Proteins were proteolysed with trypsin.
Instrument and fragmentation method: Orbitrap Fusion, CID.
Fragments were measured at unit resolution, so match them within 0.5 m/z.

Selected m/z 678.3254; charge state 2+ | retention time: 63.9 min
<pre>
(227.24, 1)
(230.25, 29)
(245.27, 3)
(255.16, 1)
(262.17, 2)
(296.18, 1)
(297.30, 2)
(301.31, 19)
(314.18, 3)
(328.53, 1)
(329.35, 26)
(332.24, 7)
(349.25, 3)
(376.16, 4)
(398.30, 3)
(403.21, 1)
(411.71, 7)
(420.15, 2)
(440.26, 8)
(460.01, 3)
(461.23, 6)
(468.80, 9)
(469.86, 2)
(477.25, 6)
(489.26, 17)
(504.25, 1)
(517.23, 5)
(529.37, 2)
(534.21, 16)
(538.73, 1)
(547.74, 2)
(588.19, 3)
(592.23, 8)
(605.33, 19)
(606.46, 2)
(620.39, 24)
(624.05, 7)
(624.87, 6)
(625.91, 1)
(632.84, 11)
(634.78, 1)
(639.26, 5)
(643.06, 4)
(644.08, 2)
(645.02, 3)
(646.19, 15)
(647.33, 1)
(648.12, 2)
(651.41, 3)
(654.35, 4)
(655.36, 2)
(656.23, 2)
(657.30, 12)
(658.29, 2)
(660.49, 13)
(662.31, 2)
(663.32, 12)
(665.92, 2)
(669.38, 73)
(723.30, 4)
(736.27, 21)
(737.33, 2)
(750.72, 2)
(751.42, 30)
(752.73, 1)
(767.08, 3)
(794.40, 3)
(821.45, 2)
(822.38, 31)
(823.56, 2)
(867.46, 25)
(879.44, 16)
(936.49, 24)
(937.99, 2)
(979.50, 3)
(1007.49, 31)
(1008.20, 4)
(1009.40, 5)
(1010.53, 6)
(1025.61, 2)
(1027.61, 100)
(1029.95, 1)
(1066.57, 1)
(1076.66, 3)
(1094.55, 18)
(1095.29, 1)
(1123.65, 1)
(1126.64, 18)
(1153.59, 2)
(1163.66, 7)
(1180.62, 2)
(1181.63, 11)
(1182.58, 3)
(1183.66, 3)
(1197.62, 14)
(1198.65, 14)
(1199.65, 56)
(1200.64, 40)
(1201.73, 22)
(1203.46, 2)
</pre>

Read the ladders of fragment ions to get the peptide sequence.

Taking the precursor at m/z 678.3254 with its charge of 2+, we get a neutral mass of 1354.636 Da.

y ions, from the C-terminus, starting at water plus a proton (19.018):
y(n) 349.25: +330.23 = unidentified residues
y(n) 477.25: +128.00 = a gap, perhaps Q, or A + G
y(n) 534.21: +56.96 = G
y(n) 605.33: +71.12 = A
y(n) 736.27: +130.94 = M
y(n) 867.46: +131.19 = M
y(n) 1027.61: +160.15 = C(+57.02)
From the end of the y ladder to the whole peptide (MH+): 328.03 = V with the terminal +229.16

Take a proton (1.007) as the start and read the b series from the N-terminus:
b1 329.35: +328.34 = V with the terminal +229.16
b2 489.26: +159.91 = C(+57.02)
b3 620.39: +131.13 = M
b4 751.42: +131.03 = M
b5 822.38: +70.96 = A
b6 879.44: +57.06 = G
b7 936.49: +57.05 = G
b8 1007.49: +71.00 = A
b9 1094.55: +87.06 = S
b10 1181.63: +87.08 = S
Step from the last b ion to MH+ less water: 156.00 = R

The spectrum is assigned to (+229.16)-VC(+57.02)MMAGGASSR, calculated mass 1354.636 Da.

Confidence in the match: 99%
Peak annotations: {"y3": 349.25, "y5": 477.25, "y6": 534.21, "y7": 605.33, "y8": 736.27, "y9": 867.46, "y10": 1027.61, "b1": 329.35, "b2": 489.26, "b3": 620.39, "b4": 751.42, "b5": 822.38, "b6": 879.44, "b7": 936.49, "b8": 1007.49, "b9": 1094.55, "b10": 1181.63, "y3-NH3": 332.24, "y5-H2O^2": 230.25, "y6-NH3": 517.23, "y10-H2O": 1009.40, "b9-H2O": 1076.66, "b10-H2O": 1163.66, "a1": 301.31, "a2": 461.23, "a4": 723.30, "a5": 794.40, "a8": 979.50, "p-H2O^2": 669.38, "y7+i": 606.46, "y8+i": 737.33, "b5+i": 823.56, "b10+i": 1182.58}